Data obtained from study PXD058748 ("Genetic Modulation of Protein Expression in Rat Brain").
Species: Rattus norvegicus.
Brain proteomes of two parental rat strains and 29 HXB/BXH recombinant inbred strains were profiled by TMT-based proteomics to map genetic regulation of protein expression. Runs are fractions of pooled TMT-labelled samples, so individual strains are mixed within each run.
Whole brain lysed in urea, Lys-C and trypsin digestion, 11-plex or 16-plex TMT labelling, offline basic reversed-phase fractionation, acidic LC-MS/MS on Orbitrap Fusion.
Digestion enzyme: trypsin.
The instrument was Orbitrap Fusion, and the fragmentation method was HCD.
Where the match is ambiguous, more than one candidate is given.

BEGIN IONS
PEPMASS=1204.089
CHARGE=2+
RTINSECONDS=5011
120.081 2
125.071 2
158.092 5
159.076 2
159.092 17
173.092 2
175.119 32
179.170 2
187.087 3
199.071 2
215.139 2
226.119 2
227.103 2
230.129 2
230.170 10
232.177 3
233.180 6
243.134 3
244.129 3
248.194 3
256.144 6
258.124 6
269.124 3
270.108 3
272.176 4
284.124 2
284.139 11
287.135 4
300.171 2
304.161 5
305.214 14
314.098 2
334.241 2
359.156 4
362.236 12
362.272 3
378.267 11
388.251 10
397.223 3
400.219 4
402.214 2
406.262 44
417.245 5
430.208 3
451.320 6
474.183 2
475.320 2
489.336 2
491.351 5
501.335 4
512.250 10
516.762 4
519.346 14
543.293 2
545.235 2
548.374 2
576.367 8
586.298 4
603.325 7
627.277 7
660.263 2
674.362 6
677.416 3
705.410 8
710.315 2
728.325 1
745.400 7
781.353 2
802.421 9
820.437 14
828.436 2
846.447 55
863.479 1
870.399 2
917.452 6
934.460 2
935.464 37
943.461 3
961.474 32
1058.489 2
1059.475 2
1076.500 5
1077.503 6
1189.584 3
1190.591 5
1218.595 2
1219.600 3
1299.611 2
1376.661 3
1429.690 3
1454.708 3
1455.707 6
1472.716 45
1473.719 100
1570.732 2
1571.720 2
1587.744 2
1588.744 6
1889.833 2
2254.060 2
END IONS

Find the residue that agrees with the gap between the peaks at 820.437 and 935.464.
The residue mass of aspartate (D) is 115.027, which matches the gap of 115.027.

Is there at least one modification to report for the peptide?
Yes. On the peptide: a TMTpro tag on the N-terminus.

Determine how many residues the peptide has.
Peptide length = 18 residues.

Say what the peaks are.
y1	175.119
y2	304.161
y3	417.245
y4	603.325
y5	674.362
y6	745.400
y7	846.447
y8	961.474
y9	1076.500
y10	1189.584
y12	1472.716
y13	1587.744
b1	406.262
b2	519.346
b3	576.367
b4	705.410
b5	820.437
b6	935.464
b8	1218.595
y1-NH3	158.092
y2-NH3	287.135
y3-NH3	400.219
y4-NH3	586.298
y7-H2O	828.436
y8-H2O	943.461
y9-H2O	1058.489
y9-NH3	1059.475
y12-H2O	1454.708
b2-H2O	501.335
b5-H2O	802.421
b6-H2O	917.452
a1	378.267
a2	491.351
a3	548.374
a4	677.416
internal TA	173.092
internal IE-CO	215.139
internal TAA-H2O	226.119
internal AW-CO	230.129
internal IE	243.134
internal TAA	244.129
internal PW-CO	256.144
internal AW	258.124
internal WL-CO	272.176
internal PW	284.139
internal WL	300.171
internal DTAA	359.156
internal PWL	397.223
internal TAAW	430.208
internal DPWL	512.250
internal PWLDD	627.277
internal PWLDDT	728.325
imm. W	159.092
tag ion	305.214
y9 isotope	1077.503
b8 isotope	1219.600

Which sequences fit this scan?
* [+304.2071]-TLGEDDPWLDDTAAWIER, 0.99

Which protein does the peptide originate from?
U4/U6.U5 tri-snRNP-associated protein 1 (Sart1, Q5XIW8), residues 189 to 206.

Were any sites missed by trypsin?
It has none.

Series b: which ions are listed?
b1, b2, b3, b4, b5, b6 and b8.

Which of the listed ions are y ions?
y1, y2, y3, y4, y5, y6, y7, y8, y9, y10, y12 and y13.